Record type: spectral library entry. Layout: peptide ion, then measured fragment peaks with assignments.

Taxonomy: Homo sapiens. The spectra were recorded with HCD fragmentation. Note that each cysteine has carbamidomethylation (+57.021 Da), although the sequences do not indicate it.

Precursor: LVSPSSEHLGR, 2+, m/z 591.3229
157.136,23
175.121,20 = y1
185.095,16 = SP internal
185.167,273 = a2
187.110,24 = VS internal
213.162,256 = b2
232.144,20 = y2
277.089,21
284.012,21
300.195,159 = b3
314.176,42
345.229,16 = y3
393.208,18 = y7²⁺
399.901,26
441.730,411 = y8²⁺
454.982,22
476.241,117 = y9-H2O²⁺
482.294,56 = y4
485.247,999 = y9²⁺
497.003,23
534.789,67
558.770,23
582.326,91
589.306,16
611.331,16 = y5
670.597,16
687.331,15
696.336,16
702.846,15
709.363,59
709.694,23
738.705,25
757.375,185
757.712,138
758.043,81
785.405,54 = y7
813.416,19
882.453,319 = y8
904.457,68
969.486,366 = y9
Reliability: very high, 99%

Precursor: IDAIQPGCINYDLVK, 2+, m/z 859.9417
101.071,75 = Imm-Q
110.071,48
120.081,54
129.102,90 = y1-H2O
130.086,44 = y1-NH3
136.076,102 = Imm-Y
147.112,106 = y1
157.133,189 = AI-CO internal
175.118,47
185.128,95 = AI internal
186.122,54
201.123,60 = a2
229.118,487 = b2
242.149,121 = IQ internal
244.165,67
272.159,67 = a3
300.155,999 = b3
313.186,46 = AIQ internal
315.109,55 = PGC internal
328.159,59
367.234,96
385.244,208 = a4
413.238,105 = b4
428.212,149 = DAIQ internal
589.796,72 = y10²⁺
637.357,55 = y5
644.821,70 = y11-H2O²⁺
645.313,76 = y11-NH3²⁺
705.299,69 = PGCINY internal
751.395,108 = y6
820.326,120
933.411,49
934.461,56
1032.482,78
1033.500,50
1081.535,67 = y9
1142.553,77
1178.585,684 = y10
1276.654,47
1289.620,143 = y11-NH3
Reliability: very high, 99%